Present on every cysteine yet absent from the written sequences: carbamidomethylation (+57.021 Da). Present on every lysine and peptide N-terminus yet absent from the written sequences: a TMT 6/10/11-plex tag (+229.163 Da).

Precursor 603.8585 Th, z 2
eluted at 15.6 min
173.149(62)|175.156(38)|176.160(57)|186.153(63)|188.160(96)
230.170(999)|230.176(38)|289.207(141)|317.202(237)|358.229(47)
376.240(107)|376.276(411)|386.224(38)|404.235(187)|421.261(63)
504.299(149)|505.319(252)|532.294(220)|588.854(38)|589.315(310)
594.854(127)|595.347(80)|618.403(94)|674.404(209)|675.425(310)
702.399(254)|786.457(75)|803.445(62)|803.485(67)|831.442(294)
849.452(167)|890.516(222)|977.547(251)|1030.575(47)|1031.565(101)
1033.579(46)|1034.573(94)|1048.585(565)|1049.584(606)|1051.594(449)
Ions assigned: 376.276 (y1 +K), 505.319 (y2 +E), 618.403 (y3 +L), 675.425 (y4 +G), 803.485 (y5 +Q), 890.516 (y6 +S), 317.202 (b1 +S), 404.235 (b2 +S), 532.294 (b3 +Q), 589.315 (b4 +G), 702.399 (b5 +L), 831.442 (b6 +E), 786.457 (y5-NH3), 386.224 (b2-H2O), 289.207 (a1), 376.240 (a2), 504.299 (a3), 674.404 (a5), 803.445 (a6), 594.854 (p-H2O++), 595.347 (p-NH3++), 230.170 (tag ion)
Match: SSQGLEK
Probability correct: 99%
Modified residues: only the fixed ones | Formula: C46[13C]8H93N11[15N]2O17 | Precursor error: +0.2 ppm | Intensity explained: 63% | Bond coverage: 6 of 6 | Organism: Rattus norvegicus | Measured neutral mass: 1205.702 Da

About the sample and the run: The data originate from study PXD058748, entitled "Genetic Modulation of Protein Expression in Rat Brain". Material from Rattus norvegicus was analysed. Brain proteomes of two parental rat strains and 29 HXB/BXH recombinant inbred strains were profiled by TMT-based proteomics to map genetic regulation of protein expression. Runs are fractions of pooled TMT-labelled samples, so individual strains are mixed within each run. Sample conditions: material: whole brain. Digestion of the proteins employed trypsin. The peptide ions were fragmented by HCD; the mass spectrometer was Orbitrap Fusion.